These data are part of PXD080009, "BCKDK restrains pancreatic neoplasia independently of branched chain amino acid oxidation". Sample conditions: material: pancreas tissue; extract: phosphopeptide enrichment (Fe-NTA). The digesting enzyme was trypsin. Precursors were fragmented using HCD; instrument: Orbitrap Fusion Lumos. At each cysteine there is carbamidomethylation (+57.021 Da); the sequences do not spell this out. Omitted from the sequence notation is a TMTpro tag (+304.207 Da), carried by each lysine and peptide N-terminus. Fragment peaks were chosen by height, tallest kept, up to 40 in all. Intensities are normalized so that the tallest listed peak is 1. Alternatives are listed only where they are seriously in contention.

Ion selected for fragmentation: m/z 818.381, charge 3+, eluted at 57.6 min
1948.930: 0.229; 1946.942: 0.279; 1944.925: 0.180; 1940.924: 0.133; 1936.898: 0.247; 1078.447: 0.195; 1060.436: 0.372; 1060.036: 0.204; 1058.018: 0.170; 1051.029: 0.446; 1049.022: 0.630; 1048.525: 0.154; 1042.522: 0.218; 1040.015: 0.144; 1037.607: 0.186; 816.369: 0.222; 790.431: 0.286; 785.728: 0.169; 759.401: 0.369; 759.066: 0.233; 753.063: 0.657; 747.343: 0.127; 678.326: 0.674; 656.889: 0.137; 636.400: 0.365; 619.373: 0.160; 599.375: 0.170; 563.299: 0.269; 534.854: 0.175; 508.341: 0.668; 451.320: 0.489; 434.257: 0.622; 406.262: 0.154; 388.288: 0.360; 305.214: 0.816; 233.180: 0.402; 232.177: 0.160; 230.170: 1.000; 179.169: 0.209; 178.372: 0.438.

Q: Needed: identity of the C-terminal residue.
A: Lysine, i.e. K.

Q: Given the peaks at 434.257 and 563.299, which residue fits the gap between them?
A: The residue mass of glutamate (E) is 129.043, which matches the gap of 129.042.

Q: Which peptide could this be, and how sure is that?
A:
#1 EEDS(ph)S(ph)EDEKQGK, probability 0.99

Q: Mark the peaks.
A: 451.320 -> y1; 508.341 -> y2; 636.400 -> y3; 534.854 -> y4 2+; 599.375 -> y5 2+; 656.889 -> y6 2+; 434.257 -> b1; 563.299 -> b2; 678.326 -> b3; 619.373 -> y3-NH3; 747.343 -> b4-H3PO4; 406.262 -> a1; 785.728 -> prec-H3PO4 3+; 305.214 -> intact tag

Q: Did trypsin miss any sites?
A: 1, C-terminal to K9.

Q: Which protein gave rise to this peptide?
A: Transcriptional regulator ATRX (Atrx, Q61687), residues 825 to 836.

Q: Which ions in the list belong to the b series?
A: b1, b2 and b3.

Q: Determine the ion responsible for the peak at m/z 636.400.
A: m/z 636.400: y3, the last 3 residues (QGK), charge 1+.